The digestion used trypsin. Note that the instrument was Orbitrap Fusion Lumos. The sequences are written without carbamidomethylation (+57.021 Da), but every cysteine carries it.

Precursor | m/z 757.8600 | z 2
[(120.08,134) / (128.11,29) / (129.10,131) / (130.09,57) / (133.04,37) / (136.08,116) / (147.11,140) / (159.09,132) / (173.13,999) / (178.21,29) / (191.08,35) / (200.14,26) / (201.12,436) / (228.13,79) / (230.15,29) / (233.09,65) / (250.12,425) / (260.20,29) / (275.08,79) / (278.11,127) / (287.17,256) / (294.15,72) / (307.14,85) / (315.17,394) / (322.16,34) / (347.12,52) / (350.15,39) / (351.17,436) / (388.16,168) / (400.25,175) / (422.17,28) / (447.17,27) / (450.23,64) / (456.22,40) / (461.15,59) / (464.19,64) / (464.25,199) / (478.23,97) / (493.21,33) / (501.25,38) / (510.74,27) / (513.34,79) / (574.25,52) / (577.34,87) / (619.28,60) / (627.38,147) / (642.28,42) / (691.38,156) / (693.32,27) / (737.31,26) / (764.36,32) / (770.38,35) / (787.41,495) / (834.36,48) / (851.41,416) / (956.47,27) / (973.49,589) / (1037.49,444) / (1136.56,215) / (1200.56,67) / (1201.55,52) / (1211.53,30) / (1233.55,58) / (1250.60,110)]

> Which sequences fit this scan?
SLNYWCNLLGM(ox)K
ID confidence: 99%

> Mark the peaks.
173.13 a2
973.49 y8-64
787.41 y7-64
1037.49 y8
351.17 y3
201.12 b2
250.12 int NY-28
851.41 y7
315.17 b3
287.17 a3
1136.56 y9-64
464.25 y4
400.25 y4-64
388.16 int CNL
691.38 y6
627.38 y6-64
147.11 y1
159.09 imm W
129.10 y1-18
278.11 int NY
136.08 imm Y
1250.60 y10-64
478.23 b4
577.34 y5
228.13 int LN
275.08 int CN
294.15 y2
1200.56 y9
464.19 int NYW
450.23 a4
130.09 y1-17
347.12 int WC
350.15 int YW
501.25 int CNLL
133.04 imm C(cam)
322.16 int YW-28
230.15 y2-64
510.74 y8-17^2
200.14 int LN-28

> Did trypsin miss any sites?
Missed sites: 0.

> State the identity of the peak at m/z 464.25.
The ion y4 accounts for m/z 464.25: the last 4 residues (LGMK), charge 1+.